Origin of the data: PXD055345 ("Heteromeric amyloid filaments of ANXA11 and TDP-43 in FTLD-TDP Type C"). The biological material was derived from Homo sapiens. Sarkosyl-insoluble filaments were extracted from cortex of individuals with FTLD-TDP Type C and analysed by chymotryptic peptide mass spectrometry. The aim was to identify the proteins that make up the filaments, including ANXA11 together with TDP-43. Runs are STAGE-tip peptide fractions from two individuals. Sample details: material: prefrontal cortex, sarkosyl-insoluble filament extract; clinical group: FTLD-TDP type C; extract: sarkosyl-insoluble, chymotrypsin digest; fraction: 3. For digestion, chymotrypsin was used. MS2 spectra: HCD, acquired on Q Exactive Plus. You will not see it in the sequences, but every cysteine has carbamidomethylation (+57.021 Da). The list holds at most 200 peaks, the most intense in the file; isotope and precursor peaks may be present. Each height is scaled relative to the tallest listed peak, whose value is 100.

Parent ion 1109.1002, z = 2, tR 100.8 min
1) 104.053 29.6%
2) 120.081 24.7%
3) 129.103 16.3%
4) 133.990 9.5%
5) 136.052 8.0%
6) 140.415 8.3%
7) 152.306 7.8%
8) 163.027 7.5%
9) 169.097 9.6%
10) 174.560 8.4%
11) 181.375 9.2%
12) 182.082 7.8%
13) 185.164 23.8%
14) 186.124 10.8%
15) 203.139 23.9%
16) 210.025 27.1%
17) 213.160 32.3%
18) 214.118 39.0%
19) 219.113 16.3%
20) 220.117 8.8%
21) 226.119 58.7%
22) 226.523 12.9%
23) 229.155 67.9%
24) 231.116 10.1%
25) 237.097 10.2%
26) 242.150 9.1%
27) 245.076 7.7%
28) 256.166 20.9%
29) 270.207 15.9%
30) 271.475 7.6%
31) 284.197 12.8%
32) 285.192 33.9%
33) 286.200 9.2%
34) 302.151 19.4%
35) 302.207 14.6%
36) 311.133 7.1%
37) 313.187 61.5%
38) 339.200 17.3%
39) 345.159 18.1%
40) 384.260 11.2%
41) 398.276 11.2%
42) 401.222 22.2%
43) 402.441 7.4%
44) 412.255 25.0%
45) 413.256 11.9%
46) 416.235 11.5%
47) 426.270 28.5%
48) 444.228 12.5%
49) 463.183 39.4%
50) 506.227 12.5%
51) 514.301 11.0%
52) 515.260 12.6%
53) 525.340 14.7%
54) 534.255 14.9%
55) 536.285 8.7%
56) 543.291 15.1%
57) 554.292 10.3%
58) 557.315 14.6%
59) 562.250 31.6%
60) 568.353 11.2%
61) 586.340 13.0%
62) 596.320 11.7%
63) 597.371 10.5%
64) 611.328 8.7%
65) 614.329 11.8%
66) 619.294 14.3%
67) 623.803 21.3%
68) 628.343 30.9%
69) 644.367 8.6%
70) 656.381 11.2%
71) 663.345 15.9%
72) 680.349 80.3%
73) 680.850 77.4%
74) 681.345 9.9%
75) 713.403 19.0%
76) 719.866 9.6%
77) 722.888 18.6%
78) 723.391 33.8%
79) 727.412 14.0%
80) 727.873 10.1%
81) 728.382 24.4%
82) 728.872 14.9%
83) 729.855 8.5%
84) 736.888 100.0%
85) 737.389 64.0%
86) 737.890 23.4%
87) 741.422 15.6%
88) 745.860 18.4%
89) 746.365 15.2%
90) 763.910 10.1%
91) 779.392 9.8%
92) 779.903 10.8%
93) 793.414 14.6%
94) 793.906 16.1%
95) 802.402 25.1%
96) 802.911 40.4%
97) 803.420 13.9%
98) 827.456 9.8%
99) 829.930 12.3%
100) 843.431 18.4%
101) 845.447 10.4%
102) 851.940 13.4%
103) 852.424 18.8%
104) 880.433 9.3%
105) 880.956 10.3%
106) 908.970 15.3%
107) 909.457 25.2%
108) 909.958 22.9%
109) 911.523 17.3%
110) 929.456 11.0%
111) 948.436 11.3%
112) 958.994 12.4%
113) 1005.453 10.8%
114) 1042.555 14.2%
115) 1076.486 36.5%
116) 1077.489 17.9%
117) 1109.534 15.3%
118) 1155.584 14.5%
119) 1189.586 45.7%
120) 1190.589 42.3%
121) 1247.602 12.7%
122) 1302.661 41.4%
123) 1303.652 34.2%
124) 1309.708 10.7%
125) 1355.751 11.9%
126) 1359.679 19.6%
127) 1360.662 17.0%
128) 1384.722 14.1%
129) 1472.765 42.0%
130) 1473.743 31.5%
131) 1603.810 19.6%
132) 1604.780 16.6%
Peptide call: FAEDVGSNKGAIIGLMVGGVVIA
P(correct): 0.99
Chemical formula: C99H165N25O30S; Precursor mass error: -0.7 ppm; Matched intensity: 46%; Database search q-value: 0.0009; Species: Homo sapiens; Cleavage: one end was not made by the enzyme; Residues the ladder does not order: F1-A2, E3-D4, G6-K9, I22-A23
Explained peaks: immonium M at 104.053 | immonium F at 120.081 | y2 at 203.139 | int VGG at 214.118 | b2 at 219.113 | int GAI at 242.150 | int GVV at 256.166 | y3-H2O at 284.197 | int GLM at 302.151 | y3 at 302.207 | int VGGV at 313.187 | int MVGG at 345.159 | int GLMV at 401.222 | b4 at 463.183 | a5 at 534.255 | b5 at 562.250 | b14 2+ at 680.349 | b14 2+ 13C at 680.850 | b15-H2O 2+ at 727.873 | b15-NH3 2+ at 728.382 | b15 2+ at 736.888 | b15 2+ 13C at 737.389 | b15 2+ 13C2 at 737.890 | b16-H2O 2+ at 793.414 | b16-NH3 2+ at 793.906 | b16 2+ at 802.402 | b16 2+ 13C at 802.911 | b17-NH3 2+ at 843.431 | b17 2+ at 851.940 | b19 2+ at 908.970 | b9 at 948.436 | b10 at 1005.453 | b11 at 1076.486 | b11 13C at 1077.489 | b12 at 1189.586 | b12 13C at 1190.589 | b13 at 1302.661 | b14 at 1359.679 | b15 at 1472.765 | b16 at 1603.810